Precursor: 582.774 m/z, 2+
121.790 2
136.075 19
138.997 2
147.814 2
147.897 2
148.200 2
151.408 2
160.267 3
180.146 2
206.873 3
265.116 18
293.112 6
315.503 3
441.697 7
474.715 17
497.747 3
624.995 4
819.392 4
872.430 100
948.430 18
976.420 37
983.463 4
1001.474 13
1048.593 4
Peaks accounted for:
y7+ 872.430
b2+ +(ac)-SY 293.112
a2+ 265.116
imm. Y 136.075
Assignment: (ac)-SYNQSRPDR
Certainty: uncertain, 40%
Runners-up: none close

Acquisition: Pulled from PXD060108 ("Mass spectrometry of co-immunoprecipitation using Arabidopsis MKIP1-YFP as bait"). organism=Arabidopsis thaliana. Conditions of this sample: strain: Col-0; extract: anti-YFP co-immunoprecipitate. For digestion, trypsin was used. Tandem mass spectra were obtained on Q Exactive. Fragments with a clear isotope pattern were recalculated as singly charged ions.